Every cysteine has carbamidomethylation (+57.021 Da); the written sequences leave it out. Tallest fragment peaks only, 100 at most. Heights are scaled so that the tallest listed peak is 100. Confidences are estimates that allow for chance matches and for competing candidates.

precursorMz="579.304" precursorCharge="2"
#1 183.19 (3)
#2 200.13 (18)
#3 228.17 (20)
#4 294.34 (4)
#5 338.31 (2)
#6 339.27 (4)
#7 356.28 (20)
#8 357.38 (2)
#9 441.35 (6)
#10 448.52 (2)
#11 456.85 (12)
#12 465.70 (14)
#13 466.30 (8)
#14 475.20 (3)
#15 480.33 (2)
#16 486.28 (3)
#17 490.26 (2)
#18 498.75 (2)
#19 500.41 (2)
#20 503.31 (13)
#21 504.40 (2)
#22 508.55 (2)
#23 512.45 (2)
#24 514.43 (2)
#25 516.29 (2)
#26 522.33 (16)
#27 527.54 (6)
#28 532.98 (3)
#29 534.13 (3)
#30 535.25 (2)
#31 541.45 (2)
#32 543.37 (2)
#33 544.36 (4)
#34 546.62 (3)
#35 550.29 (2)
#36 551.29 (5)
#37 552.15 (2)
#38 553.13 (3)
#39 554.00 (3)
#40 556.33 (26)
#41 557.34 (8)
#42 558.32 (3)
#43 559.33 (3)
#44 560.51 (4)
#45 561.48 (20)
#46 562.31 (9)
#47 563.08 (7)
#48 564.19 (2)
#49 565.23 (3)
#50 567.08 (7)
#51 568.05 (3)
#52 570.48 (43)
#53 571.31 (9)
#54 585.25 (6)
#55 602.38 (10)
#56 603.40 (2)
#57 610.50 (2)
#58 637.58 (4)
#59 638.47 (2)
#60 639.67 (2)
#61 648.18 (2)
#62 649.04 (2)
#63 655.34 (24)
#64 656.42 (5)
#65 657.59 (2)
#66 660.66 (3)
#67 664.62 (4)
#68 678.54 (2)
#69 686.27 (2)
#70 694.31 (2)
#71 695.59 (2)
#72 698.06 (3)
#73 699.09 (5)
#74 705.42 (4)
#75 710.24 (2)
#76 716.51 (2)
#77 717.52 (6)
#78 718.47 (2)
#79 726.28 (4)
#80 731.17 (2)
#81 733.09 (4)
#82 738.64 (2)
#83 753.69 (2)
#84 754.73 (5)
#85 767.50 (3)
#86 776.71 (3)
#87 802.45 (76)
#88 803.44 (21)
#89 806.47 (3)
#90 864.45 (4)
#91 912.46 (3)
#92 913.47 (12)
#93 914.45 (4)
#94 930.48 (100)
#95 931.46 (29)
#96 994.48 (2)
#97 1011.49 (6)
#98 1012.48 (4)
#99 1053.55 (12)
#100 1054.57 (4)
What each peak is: [(294.34, "y2"), (441.35, "y3"), (556.33, "y4"), (655.34, "y5"), (802.45, "y6"), (930.48, "y7"), (465.70, "y7²⁺"), (522.33, "y8²⁺"), (228.17, "b2"), (356.28, "b3"), (503.31, "b4"), (602.38, "b5"), (717.52, "b6"), (864.45, "b7"), (1011.49, "b8"), (912.46, "y7-H2O"), (913.47, "y7-NH3"), (456.85, "y7-H2O²⁺"), (339.27, "b3-NH3"), (486.28, "b4-NH3"), (994.48, "b8-NH3"), (200.13, "a2"), (570.48, "p-H2O²⁺"), (357.38, "b3+i"), (504.40, "b4+i"), (557.34, "y4+i"), (603.40, "b5+i"), (656.42, "y5+i"), (718.47, "b6+i"), (803.44, "y6+i"), (914.45, "y7-NH3+i"), (931.46, "y7+i"), (1012.48, "b8+i")]
Top hit: NLQFVDFFK - 0.99
Modified residues: none; Chemical formula: C57H80N12O14; Explained intensity: 68%

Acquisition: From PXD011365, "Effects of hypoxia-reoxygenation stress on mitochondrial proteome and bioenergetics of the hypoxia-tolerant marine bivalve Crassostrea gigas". Species sampled: Magallana gigas. Recorded for this sample: material: gill mitochondria; extract: phosphoprotein-enriched mitochondrial proteins. Protein cleavage by trypsin. Fragment masses are of low resolution, good to about 0.5 m/z.